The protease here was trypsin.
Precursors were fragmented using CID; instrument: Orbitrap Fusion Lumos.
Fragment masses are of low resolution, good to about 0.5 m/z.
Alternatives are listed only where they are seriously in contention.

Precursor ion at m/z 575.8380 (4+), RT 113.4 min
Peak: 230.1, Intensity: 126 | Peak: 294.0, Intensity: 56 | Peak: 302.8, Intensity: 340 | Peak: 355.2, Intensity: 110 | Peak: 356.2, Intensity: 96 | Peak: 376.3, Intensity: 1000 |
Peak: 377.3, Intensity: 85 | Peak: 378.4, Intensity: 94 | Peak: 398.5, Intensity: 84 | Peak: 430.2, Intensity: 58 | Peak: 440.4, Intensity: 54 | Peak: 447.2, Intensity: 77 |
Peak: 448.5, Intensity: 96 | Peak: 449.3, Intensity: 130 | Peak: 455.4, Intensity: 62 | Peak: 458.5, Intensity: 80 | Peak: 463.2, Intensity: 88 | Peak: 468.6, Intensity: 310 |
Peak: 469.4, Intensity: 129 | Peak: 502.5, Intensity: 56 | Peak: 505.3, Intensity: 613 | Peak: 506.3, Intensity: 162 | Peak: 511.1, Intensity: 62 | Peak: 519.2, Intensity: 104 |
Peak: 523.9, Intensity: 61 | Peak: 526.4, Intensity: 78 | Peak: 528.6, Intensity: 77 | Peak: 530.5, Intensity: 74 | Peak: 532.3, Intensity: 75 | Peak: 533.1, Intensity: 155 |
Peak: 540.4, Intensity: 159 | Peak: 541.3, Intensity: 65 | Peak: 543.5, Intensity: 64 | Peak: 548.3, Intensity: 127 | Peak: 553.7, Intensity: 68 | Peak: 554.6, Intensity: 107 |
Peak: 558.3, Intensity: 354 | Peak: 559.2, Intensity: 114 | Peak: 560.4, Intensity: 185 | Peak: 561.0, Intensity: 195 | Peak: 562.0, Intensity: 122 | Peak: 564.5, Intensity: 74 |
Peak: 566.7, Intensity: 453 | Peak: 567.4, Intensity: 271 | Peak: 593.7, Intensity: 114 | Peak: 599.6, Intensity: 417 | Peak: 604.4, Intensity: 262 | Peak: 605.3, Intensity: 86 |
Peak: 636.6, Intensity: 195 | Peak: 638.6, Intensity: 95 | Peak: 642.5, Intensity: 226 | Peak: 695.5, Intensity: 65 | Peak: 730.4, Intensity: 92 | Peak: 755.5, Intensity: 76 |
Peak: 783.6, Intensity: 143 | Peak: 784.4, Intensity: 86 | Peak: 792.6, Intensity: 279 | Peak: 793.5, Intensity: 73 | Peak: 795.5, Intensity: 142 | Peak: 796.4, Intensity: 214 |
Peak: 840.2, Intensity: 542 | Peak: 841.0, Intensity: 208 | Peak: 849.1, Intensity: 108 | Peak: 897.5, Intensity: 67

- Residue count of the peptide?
  16 residues long.

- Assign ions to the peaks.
    376.3 y1
  505.3 y2
  604.4 y3
  302.8 y3++
  636.6 y10++
  642.5 b3
  755.5 b4
  792.6 b12++
  849.1 b13++
  897.5 b5-H2O
  783.6 b12-H2O++
  840.2 b13-H2O++
  377.3 y1 isotope
  506.3 y2 isotope
  605.3 y3 isotope

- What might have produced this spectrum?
  (+229.16)-WLLLC(+57.02)NPGLADTIVEK(+229.16)
Reliability: near certain
Other candidates: none

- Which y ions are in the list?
  y1, y2, y3 and y10.